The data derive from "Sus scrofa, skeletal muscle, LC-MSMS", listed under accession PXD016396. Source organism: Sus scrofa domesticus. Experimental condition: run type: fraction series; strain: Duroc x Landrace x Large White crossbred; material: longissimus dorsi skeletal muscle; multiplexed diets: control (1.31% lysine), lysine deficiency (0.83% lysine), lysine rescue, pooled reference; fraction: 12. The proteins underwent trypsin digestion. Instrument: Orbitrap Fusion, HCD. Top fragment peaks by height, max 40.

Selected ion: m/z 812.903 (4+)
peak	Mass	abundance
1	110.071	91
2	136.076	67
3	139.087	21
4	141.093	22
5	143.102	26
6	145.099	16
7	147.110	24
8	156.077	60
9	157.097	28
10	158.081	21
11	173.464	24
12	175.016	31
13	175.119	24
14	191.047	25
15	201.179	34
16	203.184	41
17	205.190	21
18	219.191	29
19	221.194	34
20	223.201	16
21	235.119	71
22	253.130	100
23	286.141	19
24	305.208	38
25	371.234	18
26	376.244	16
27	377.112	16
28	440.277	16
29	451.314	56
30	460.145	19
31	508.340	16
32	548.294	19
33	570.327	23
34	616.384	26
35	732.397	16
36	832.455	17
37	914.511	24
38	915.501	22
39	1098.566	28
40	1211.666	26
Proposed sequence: [+304.2054]-AGHPFM[+15.9949]WNEHLGYVLTC[+57.0215]PSNLGTGLR as its M+1 isotope
Estimated confidence: 20%
Other candidates: [+304.2054]-AGHPFM[+15.9949]WN[+0.9840]EHLGYVLTC[+57.0215]PSNLGTGLR (5%); anything else (75%)
Peak assignments (best match):
ion	m/z
H immonium	110.071
Y immonium	136.076
y6	616.384
y9	914.511
y1	175.119
b3	570.327
b1	376.244